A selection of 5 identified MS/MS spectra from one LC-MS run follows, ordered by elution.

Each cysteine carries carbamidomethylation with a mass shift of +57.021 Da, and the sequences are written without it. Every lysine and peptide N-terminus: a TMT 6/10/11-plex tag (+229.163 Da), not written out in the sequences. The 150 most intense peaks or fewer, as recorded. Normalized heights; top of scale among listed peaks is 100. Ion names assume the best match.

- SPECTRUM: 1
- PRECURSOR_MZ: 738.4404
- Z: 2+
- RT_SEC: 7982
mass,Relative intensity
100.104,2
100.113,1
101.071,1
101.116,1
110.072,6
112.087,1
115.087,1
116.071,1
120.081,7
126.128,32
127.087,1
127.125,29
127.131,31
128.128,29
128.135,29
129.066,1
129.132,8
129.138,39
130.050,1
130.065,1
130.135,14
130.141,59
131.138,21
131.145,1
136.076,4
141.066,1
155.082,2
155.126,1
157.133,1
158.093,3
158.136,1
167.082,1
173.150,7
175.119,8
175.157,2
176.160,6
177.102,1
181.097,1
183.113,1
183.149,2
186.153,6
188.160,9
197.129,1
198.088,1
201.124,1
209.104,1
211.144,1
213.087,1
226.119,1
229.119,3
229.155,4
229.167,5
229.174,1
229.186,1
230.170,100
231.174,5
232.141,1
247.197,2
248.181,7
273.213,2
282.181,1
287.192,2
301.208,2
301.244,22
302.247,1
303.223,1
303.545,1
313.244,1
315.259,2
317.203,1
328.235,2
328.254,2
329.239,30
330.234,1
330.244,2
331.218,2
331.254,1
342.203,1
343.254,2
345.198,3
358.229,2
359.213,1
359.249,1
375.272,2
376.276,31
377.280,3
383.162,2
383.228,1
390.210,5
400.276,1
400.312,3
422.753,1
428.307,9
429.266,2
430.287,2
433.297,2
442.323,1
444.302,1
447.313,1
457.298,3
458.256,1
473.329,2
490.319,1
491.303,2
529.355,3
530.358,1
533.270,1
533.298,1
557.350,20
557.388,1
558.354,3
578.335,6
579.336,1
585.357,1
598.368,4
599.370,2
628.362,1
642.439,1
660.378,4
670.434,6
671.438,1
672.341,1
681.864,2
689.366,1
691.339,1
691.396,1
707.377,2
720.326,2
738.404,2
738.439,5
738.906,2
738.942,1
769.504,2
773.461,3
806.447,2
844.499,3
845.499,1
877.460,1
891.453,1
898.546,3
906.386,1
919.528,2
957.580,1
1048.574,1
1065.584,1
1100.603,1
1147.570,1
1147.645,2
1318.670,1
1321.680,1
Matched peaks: y1 +K at 376.276, y2 +D at 491.303, y3 +S at 578.335, y4 +E at 707.377, y5 +V at 806.447, y6 +I at 919.528, y7 +E at 1048.574, y8 +V at 1147.645, b1 +V at 329.239, b2 +V at 428.307, b3 +E at 557.350, b4 +I at 670.434, b5 +V at 769.504, b6 +E at 898.546, b8 +SD at 1100.603, y1-NH3 at 359.249, y4-H2O at 689.366, a1 at 301.244, a2 at 400.312, a3 at 529.355, a4 at 642.439, precursor++ at 738.439, int VEI at 342.203, cleaved tag at 230.170, tag reporter at 126.128, tag reporter at 127.125, tag reporter at 127.131, tag reporter at 128.128, tag reporter at 128.135, tag reporter at 129.132, tag reporter at 129.138, tag reporter at 130.135, tag reporter at 130.141, tag reporter at 131.138, tag reporter at 131.145, cleaved tag 13C at 231.174, a1 13C at 302.247, b1 13C at 330.244, y1 13C at 377.280, a3 13C at 530.358, b3 13C at 558.354, y3 13C at 579.336, b4 13C at 671.438, precursor++ 13C at 738.942
Top hit: VVEIVESDK 0.99
Elemental formula: C60[13C]8H116N12[15N]2O21

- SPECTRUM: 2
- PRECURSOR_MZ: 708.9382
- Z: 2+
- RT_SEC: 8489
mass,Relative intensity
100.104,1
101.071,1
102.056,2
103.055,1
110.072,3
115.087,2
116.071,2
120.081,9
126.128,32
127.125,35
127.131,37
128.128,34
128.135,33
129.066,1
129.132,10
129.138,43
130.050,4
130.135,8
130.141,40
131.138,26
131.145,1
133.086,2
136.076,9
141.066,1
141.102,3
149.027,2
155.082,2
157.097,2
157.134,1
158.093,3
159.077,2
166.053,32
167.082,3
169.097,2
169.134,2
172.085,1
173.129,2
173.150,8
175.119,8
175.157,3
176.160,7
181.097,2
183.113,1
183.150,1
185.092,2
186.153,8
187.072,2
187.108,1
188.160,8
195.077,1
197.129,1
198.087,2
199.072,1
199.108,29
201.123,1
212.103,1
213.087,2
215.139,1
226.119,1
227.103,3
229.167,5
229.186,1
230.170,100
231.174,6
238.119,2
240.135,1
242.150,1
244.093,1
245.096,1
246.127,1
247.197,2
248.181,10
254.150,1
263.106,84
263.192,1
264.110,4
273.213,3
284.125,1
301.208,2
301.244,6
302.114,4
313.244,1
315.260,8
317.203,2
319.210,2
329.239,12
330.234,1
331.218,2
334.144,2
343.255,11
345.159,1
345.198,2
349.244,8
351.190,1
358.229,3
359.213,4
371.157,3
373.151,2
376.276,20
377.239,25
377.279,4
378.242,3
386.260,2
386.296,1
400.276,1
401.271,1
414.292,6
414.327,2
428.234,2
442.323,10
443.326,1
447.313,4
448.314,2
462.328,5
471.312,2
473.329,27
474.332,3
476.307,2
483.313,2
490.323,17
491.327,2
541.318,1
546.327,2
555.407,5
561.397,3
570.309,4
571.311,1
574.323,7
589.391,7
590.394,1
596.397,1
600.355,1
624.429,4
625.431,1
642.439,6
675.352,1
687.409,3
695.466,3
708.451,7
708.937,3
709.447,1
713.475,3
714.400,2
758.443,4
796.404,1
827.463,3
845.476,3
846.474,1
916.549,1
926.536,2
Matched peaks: y1 +K at 376.276, y2 +P at 473.329, b1 +I at 343.255, b2 +A at 414.292, b3 +C at 574.323, b4 +L at 687.409, b5 +A at 758.443, b6 +S at 845.476, b6-H2O at 827.463, b7-H2O at 926.536, a1 at 315.260, a2 at 386.296, a3 at 546.327, precursor++ at 708.937, cleaved tag at 230.170, tag reporter at 126.128, tag reporter at 127.125, tag reporter at 127.131, tag reporter at 128.128, tag reporter at 128.135, tag reporter at 129.132, tag reporter at 129.138, tag reporter at 130.135, tag reporter at 130.141, tag reporter at 131.138, tag reporter at 131.145, cleaved tag 13C at 231.174, y1 13C at 377.279, y2 13C at 474.332, b6 13C at 846.474
Top hit: IACLASVPK 0.99
Elemental formula: C58[13C]8H115N13[15N]2O16S

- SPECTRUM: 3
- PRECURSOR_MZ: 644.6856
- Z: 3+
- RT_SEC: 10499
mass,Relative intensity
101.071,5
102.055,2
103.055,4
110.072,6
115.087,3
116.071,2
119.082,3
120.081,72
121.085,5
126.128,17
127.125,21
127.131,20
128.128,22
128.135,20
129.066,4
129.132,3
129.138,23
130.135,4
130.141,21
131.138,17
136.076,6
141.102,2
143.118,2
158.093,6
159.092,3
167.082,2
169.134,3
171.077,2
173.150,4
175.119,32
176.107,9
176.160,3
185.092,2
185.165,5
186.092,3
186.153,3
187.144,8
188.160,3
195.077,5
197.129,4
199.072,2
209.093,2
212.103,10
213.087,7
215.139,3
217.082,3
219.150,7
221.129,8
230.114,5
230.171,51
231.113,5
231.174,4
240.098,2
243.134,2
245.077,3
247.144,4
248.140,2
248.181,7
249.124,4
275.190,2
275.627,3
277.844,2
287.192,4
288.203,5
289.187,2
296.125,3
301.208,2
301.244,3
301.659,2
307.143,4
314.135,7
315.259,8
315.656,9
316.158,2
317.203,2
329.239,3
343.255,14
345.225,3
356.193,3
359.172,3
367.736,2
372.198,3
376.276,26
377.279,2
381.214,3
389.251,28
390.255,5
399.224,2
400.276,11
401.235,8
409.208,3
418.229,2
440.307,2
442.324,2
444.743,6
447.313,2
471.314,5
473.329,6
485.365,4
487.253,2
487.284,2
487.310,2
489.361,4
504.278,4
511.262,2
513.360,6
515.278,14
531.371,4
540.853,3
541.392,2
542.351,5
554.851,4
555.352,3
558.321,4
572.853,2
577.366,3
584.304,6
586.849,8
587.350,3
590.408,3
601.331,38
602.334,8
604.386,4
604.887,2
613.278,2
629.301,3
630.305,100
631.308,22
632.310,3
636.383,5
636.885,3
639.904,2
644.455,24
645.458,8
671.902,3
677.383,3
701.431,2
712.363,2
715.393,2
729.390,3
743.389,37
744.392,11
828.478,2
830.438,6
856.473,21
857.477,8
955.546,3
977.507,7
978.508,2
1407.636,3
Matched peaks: y1 +R at 175.119, y2 +I at 288.203, y3 +T at 389.251, y4 +D at 504.278, y5 +P at 601.331, y6 +Q at 729.390, y7 +T at 830.438, y8 +F at 977.507, b1 +G at 287.192, b2 +N at 401.235, b3 +N at 515.278, b4 +D at 630.305, b5 +L at 743.389, b6 +L at 856.473, b7 +V at 955.546, y1-NH3 at 158.093, y4-NH3 at 487.253, y5-NH3 at 584.304, y6-NH3 at 712.363, y6-H2O++ at 356.193, b4-NH3 at 613.278, a3 at 487.284, a5 at 715.393, a6 at 828.478, int PD-CO at 185.092, int TI-CO at 187.144, int TI-H2O at 197.129, int DT-H2O at 199.072, int TQ-H2O at 212.103, int PD at 213.087, int TI at 215.139, int DT at 217.082, int VF-CO at 219.150, int FT-CO at 221.129, int TQ at 230.114, int FT-H2O at 231.113, int VF at 247.144, int FT at 249.124, int PDT-H2O at 296.125, int PDT at 314.135, imm Q at 101.071, imm F at 120.081, cleaved tag at 230.171, tag reporter at 126.128, tag reporter at 127.125, tag reporter at 127.131, tag reporter at 128.128, tag reporter at 128.135, tag reporter at 129.132, tag reporter at 129.138, tag reporter at 130.135, tag reporter at 130.141, tag reporter at 131.138, imm F 13C at 121.085, cleaved tag 13C at 231.174, y3 13C at 390.255, y5 13C at 602.334, b4 13C at 631.308, b4 13C2 at 632.310, b5 13C at 744.392, b6 13C at 857.477, y8 13C at 978.508
Top hit: GNNDLLVFTQPDTIR 0.99
Elemental formula: C82[13C]4H139N22[15N]O27

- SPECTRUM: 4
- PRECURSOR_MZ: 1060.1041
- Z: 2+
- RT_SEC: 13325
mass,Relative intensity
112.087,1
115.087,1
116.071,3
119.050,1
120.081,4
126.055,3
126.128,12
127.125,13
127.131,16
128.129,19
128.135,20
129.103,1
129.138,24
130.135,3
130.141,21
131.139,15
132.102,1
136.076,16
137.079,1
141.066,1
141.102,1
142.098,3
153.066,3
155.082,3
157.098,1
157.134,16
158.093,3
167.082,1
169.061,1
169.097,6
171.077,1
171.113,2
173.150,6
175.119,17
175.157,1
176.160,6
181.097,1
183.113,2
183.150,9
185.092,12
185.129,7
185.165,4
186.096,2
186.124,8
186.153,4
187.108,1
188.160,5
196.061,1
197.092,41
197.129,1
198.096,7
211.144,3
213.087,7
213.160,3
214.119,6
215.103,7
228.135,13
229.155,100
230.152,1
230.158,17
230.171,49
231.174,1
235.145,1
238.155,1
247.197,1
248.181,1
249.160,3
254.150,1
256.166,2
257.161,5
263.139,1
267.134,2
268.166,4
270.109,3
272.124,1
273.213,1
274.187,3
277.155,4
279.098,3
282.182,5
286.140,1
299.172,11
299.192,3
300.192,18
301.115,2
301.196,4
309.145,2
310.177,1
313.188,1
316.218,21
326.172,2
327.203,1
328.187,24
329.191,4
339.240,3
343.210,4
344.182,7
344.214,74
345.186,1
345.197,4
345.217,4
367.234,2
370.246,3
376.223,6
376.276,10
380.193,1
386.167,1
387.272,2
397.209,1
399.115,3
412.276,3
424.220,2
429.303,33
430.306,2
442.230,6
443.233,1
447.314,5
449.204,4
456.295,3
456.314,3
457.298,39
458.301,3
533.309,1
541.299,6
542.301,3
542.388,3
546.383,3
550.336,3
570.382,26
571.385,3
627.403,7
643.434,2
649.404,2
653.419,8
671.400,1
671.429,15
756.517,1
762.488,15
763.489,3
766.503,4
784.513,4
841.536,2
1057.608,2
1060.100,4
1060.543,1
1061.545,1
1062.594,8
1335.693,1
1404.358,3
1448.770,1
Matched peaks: y1 +R at 175.119, y2 +V at 274.187, y3 +L at 387.272, y4 +Y at 550.336, y5 +V at 649.404, y6 +L at 762.488, y9 +QGD at 1062.594, y12 +GTD at 1335.693, y13 +L at 1448.770, b1 +N at 344.214, b2 +I at 457.298, b3 +L at 570.382, b4 +T at 671.429, b5 +L at 784.513, b6 +G at 841.536, b8 +TD at 1057.608, y1-NH3 at 158.093, y2-NH3 at 257.161, y3-NH3 at 370.246, y4-NH3 at 533.309, b4-H2O at 653.419, b5-H2O at 766.503, a1 at 316.218, a2 at 429.303, a3 at 542.388, a4 at 643.434, a5 at 756.517, precursor++ at 1060.100, int GDL at 286.140, int DQG at 301.115, int DLV at 328.187, int LVY at 376.223, imm R-NH3 at 112.087, imm Y at 136.076, cleaved tag at 230.171, tag reporter at 126.128, tag reporter at 127.125, tag reporter at 127.131, tag reporter at 128.129, tag reporter at 128.135, tag reporter at 129.138, tag reporter at 130.135, tag reporter at 130.141, tag reporter at 131.139, imm Y 13C at 137.079, cleaved tag 13C at 231.174, int DLV 13C at 329.191, b1 13C at 345.217, a2 13C at 430.306, b2 13C at 458.301, b3 13C at 571.385, y6 13C at 763.489
Top hit: NILTLGTDQGDLVYLVR 0.99
Elemental formula: C92[13C]4H160N23[15N]O29; Protein's organism: Emiliania huxleyi

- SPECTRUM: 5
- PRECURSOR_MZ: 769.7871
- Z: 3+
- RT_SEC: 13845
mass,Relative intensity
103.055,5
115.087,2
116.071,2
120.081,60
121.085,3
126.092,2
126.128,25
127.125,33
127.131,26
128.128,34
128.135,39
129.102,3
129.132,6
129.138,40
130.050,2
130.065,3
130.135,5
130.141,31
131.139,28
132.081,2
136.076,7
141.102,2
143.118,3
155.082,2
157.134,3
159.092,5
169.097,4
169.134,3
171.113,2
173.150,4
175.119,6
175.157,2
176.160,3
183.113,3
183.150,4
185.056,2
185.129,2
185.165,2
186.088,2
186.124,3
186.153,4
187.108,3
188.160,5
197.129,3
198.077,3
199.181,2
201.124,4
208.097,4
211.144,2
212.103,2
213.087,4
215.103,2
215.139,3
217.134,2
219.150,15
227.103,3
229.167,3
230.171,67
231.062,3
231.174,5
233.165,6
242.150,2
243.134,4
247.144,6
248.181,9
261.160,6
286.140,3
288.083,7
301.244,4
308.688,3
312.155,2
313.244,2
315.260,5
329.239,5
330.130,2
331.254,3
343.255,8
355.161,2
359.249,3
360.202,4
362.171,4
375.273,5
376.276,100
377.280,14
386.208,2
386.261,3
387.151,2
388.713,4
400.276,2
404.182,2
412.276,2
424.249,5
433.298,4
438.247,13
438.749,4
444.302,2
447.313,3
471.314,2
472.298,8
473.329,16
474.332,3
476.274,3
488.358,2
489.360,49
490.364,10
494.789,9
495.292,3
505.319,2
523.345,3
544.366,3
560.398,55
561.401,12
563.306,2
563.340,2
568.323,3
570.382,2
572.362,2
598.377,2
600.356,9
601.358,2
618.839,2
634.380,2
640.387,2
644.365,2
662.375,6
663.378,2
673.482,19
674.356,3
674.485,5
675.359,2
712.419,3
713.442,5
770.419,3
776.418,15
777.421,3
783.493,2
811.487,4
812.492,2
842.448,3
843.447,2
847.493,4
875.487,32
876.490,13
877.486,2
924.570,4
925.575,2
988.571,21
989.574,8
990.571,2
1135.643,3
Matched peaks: y1 +K at 376.276, y2 +L at 489.360, y3 +A at 560.398, y4 +I at 673.482, b1 +V at 329.239, b2 +M(ox) at 476.274, b3 +S at 563.306, b4 +V at 662.375, b6 +GG at 776.418, b7 +V at 875.487, b8 +I at 988.571, b9 +F at 1135.643, y1-NH3 at 359.249, b2-CH4SO at 412.276, b4-CH4SO at 598.377, b4-H2O at 644.365, b6-CH4SO at 712.419, b7-CH4SO at 811.487, b8-CH4SO at 924.570, a1 at 301.244, a4 at 634.380, a7 at 847.493, int GL-CO at 143.118, int IA-CO at 157.134, int SV-H2O at 169.097, int GL at 171.113, int IA at 185.129, int SV at 187.108, int VD at 215.103, int FV-CO at 219.150, int DD at 231.062, int IF-CO at 233.165, int FV at 247.144, int IF at 261.160, int DGL at 286.140, int DDG at 288.083, int VDD at 330.130, int FVD at 362.171, int VDDG at 387.151, imm F at 120.081, cleaved tag at 230.171, tag reporter at 126.128, tag reporter at 127.125, tag reporter at 127.131, tag reporter at 128.128, tag reporter at 128.135, tag reporter at 129.132, tag reporter at 129.138, tag reporter at 130.135, tag reporter at 130.141, tag reporter at 131.139, imm F 13C at 121.085, cleaved tag 13C at 231.174, y1 13C at 377.280, y2 13C at 490.364, y3 13C at 561.401, b4 13C at 663.378, y4 13C at 674.485, b6 13C at 777.421, b7-CH4SO 13C at 812.492, b7 13C at 876.490, b7 13C2 at 877.486, b8-CH4SO 13C at 925.575, b8 13C at 989.574, b8 13C2 at 990.571
Top hit: VM(ox)SVGGVIFVDDGLIALK 0.99
Elemental formula: C100[13C]8H181N21[15N]2O29S; Protein's organism: Emiliania huxleyi

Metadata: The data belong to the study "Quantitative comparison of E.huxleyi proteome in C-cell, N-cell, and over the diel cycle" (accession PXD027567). Sample source (organism): Emiliania huxleyi. The protease used was trypsin. For these measurements the instrument was Q Exactive HF and fragmentation was done by HCD.